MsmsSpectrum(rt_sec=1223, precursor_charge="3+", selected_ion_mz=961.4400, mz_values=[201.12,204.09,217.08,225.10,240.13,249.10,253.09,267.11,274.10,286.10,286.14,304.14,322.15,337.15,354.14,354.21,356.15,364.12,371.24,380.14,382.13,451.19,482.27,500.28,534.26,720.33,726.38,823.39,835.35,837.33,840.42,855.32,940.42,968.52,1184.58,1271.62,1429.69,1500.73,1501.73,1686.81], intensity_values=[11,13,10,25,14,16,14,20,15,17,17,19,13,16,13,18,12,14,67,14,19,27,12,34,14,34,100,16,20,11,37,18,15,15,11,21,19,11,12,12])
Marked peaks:
y_3 +PVR	371.24
y_4 +E	500.28
y_6 +PE	726.38
y_7 +N	840.42
y_8 +K	968.52
y_10 +SE	1184.58
y_11 +S	1271.62
y_13 +GT	1429.69
y_14 +A	1500.73
y_16 +GE	1686.81
b_3 +PSH	322.15
b_4 +E	451.19
b_8	855.32
y_3-NH3	354.21
y_4-H2O	482.27
y_7-NH3	823.39
b_3-H2O	304.14
b_8-H2O	837.33
internal TD	217.08
internal SH	225.10
internal HE-H2O	249.10
internal HE	267.11
internal TDG	274.10
internal DGL	286.14
internal SHE	354.14
internal PEE	356.15
y_14 iso1	1501.73
Best hit: PSHEMTDGLVEGEAGTSSEKNPEEPVR, confident, 99%
Modified residues: none
Formula: C118H188N34O48S
Mass error: -1.9 ppm
Protein match: Solute carrier family 12 member 3 (SLC12A3, P55017)
Protein positions: 109-135
Organism: Homo sapiens
Observed mass: 2881.298 Da

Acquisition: The sample analysed here came from Homo sapiens. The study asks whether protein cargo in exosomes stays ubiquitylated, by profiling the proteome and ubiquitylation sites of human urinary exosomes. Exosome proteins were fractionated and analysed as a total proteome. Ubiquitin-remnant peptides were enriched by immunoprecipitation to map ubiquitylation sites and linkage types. Sample conditions: material: urinary exosomes. enzyme=trypsin. For these spectra the fragmentation method was HCD.